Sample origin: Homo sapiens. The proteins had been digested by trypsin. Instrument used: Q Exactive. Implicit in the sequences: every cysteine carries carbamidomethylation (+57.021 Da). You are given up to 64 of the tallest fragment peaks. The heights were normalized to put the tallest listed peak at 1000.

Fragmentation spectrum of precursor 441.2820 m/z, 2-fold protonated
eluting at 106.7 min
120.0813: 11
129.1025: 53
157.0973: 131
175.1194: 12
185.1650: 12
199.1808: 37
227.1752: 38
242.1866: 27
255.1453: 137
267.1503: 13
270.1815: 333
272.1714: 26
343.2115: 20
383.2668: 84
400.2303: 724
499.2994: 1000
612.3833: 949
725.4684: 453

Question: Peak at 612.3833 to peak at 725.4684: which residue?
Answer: Taking the difference yields 113.0851, in agreement with leucine or isoleucine (L/I), residue mass 113.0841.

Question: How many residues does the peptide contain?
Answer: Length: 8 residues.

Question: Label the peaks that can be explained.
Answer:
a1 129.1025
b1 157.0973
y1 175.1194
int LL-CO 199.1808
int LL 227.1752
a2 242.1866
y2-NH3 255.1453
b2 270.1815
y2 272.1714
y3 343.2115
b3 383.2668
y4 400.2303
y5 499.2994
y6 612.3833
y7 725.4684

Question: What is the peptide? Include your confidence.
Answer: (carb)-LLLVGAPR (confidence 90%)

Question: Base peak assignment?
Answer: The peak at m/z 499.2994 is assigned to y5, which represents the last 5 residues (VGAPR), charge 1+.

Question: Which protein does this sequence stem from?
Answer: Integrin alpha-6 (ITGA6, P23229), residues 61 to 68.

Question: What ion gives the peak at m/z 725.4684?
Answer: Ion y7 is the peak at m/z 725.4684: the last 7 residues (LLVGAPR), charge 1+.